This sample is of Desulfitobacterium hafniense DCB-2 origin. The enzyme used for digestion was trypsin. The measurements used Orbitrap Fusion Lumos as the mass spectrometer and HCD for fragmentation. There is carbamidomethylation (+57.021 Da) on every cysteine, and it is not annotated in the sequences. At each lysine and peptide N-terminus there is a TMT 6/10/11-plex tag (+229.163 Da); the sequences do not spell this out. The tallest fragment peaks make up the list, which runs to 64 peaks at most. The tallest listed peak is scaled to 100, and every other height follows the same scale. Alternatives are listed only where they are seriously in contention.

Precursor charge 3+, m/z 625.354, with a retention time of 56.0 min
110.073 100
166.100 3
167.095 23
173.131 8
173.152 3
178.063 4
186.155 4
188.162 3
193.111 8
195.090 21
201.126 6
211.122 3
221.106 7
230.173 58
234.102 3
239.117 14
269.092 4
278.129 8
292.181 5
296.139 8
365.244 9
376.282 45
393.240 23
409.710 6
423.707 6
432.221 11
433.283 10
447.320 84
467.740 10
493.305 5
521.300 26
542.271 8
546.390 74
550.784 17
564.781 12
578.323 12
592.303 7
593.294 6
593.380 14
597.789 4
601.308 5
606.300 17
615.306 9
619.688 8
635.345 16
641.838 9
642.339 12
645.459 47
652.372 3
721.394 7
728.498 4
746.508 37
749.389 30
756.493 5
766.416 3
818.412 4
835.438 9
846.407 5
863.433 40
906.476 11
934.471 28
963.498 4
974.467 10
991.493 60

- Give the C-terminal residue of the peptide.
  Lysine, i.e. K.

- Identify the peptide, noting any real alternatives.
  YQGGNNAGHTVVAK
Probability: 0.99

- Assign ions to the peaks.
  imm H = 110.073 | int. GH-CO = 167.095 | int. TV-CO = 173.131 | int. GH = 195.090 | int. TV = 201.126 | int. HT-CO = 211.122 | int. HT-H2O = 221.106 | intact tag = 230.173 | int. HT = 239.117 | int. GHT-H2O = 278.129 | int. GHT = 296.139 | a1 = 365.244 | y1 = 376.282 | b1 = 393.240 | y6-H2O(2+) = 433.283 | y2 = 447.320 | a2 = 493.305 | b2 = 521.300 | y3 = 546.390 | b9(2+) = 564.781 | b3 = 578.323 | b10-H2O(2+) = 606.300 | b10(2+) = 615.306 | parent-NH3(3+) = 619.688 | b4 = 635.345 | y4 = 645.459 | a5 = 721.394 | y5-H2O = 728.498 | y5 = 746.508 | b5 = 749.389 | a6 = 835.438 | b6-NH3 = 846.407 | b6 = 863.433 | a7 = 906.476 | b7 = 934.471 | a8 = 963.498 | b8-NH3 = 974.467 | b8 = 991.493

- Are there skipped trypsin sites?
  The peptide contains none.